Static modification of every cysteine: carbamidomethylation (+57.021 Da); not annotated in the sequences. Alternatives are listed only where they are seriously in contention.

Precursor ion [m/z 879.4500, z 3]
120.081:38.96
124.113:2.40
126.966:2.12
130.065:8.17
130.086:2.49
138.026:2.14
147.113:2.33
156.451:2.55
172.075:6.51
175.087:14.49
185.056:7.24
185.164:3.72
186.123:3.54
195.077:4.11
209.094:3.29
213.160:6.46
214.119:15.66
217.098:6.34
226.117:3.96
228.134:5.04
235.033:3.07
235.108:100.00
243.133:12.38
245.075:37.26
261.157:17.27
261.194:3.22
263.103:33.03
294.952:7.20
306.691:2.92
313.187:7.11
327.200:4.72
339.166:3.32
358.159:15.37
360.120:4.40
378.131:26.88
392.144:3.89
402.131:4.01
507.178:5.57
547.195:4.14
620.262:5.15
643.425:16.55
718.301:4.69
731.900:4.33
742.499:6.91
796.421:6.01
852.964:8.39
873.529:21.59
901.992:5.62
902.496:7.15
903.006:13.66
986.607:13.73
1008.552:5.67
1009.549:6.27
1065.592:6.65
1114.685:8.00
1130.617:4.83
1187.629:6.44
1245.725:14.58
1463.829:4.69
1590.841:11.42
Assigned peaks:
- 120.08: imm. F
- 130.09: y1-NH3
- 147.11: y1
- 185.16: int. VI-CO
- 213.16: int. VI
- 228.13: int. IN
- 235.11: a2
- 243.13: int. EL
- 261.16: y2
- 263.10: b2
- 358.16: int. DEL
- 360.12: b3-H2O
- 378.13: b3
- 392.14: int. FDE
- 507.18: b4
- 620.26: b5
- 643.43: y5
- 742.50: y6
- 873.53: y7
- 901.99: y15 2+
- 902.50: y15 2+ iso1
- 986.61: y8
- 1065.59: y18 2+
- 1114.69: y9
- 1187.63: y20 2+
- 1245.73: y10
- 1590.84: y13
Likeliest peptide: DFDELN(+0.98)VVIETDMQIMVRLINK
Conf.: highly likely, 85%
Next best: DFDELNVVIETDMQ(+0.98)IMVRLINK - less likely, 10%
Formula: C115H190N28O38S2; Precursor error: +1.7 ppm; Matched intensity: 65%; Bond coverage: 14 of 21; Residues whose order the peaks leave open: D1-F2, N6-V7, V8-I9, E10-D12, R18-I20

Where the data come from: The sample is from Homo sapiens. The enzyme used for digestion was trypsin. How were the ions fragmented? By HCD.